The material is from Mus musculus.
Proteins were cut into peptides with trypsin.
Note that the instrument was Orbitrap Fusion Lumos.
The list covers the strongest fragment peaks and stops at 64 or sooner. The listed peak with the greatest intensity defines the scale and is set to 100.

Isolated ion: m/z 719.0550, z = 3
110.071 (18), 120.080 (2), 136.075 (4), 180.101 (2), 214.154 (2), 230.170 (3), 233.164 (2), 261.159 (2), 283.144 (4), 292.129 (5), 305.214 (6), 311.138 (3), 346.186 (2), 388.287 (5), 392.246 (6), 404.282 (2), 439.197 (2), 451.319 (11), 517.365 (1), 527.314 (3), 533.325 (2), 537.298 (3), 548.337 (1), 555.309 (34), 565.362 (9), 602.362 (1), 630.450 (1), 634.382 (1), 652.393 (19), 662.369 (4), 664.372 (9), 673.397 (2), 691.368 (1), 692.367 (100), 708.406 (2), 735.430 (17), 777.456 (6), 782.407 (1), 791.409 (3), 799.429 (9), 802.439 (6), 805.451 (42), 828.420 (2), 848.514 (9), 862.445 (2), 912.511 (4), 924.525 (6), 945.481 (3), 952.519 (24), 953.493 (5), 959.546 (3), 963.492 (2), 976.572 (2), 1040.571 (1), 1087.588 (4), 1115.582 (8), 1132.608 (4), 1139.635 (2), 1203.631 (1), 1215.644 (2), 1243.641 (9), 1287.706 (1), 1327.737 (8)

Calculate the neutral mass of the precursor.
With 1.00728 as the proton mass, (m/z − 1.00728) × 3 = 2154.143 Da.

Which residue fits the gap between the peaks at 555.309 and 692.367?
The residue mass of histidine (H) is 137.059, which matches the gap of 137.058.

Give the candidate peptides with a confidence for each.
[+304.2071]-SYHIFYQIM[+15.9949]SNK[+304.2071]
Reliability: confident, 99%
Other possibilities: none found

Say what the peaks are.
mz,ion
451.319,y1
565.362,y2
652.393,y3
799.429,y4
912.511,y5
1040.571,y6
1203.631,y7
392.246,b1
555.309,b2
692.367,b3
805.451,b4
952.519,b5
1115.582,b6
1243.641,b7
548.337,y2-NH3
634.382,y3-H2O
735.430,y4-CH4SO
782.407,y4-NH3
848.514,y5-CH4SO
976.572,y6-CH4SO
1139.635,y7-CH4SO
537.298,b2-H2O
527.314,a2
664.372,a3
777.456,a4
924.525,a5
1087.588,a6
1215.644,a7
233.164,internal IF-CO
261.159,internal IF
283.144,internal FY-CO
292.129,internal YQ
311.138,internal FY
439.197,internal FYQ
110.071,imm. H
120.080,imm. F
136.075,imm. Y
305.214,tag ion